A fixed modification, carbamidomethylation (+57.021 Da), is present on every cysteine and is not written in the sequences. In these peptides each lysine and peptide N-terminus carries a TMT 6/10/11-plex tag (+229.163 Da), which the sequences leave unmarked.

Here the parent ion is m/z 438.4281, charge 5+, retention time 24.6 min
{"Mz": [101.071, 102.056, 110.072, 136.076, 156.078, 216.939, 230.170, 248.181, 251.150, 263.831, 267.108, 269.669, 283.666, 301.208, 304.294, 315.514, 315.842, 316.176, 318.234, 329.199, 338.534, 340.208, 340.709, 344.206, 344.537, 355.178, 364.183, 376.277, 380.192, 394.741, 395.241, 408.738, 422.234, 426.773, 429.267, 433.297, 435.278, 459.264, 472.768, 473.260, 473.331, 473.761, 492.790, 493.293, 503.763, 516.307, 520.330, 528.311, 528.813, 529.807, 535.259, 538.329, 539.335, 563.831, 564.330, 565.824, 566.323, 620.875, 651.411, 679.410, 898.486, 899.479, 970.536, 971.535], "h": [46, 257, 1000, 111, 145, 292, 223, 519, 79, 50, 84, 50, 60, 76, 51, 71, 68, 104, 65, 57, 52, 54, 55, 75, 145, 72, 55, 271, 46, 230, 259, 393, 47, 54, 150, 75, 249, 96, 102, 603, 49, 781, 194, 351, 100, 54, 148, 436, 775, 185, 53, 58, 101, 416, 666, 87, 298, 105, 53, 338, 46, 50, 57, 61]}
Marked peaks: 376.277 [y(1)]; 433.297 [y(2)]; 520.330 [y(3)]; 329.199 [y(4)++]; 503.763 [y(7)++]; 364.183 [b(5)++]; 535.259 [b(8)++]; 355.178 [b(5)-H2O++]; 101.071 [imm. Q]; 110.072 [imm. H]; 230.170 [tag ion]
Rank 1: GHTDSVQDISFDHSGK (fairly high, 90%)
Modifications: only the fixed ones; Chemical formula: C88[13C]8H148N24[15N]2O32; Precursor error: +3.6 ppm; Share of listed intensity explained: 18%; Protein's organism: Rattus norvegicus; Measured neutral mass: 2187.104 Da; Residues the ladder does not order: G1-S5, V6-D8, S10-D12

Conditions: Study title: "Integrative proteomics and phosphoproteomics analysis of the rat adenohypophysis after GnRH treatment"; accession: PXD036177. The sample originates from Rattus norvegicus. Conditions of this sample: material: adenohypophysis; multiplexed conditions: negative control and GnRH (gonadorelin) treated. Digestion of the proteins employed trypsin. Precursors were fragmented using HCD; instrument: Q Exactive HF.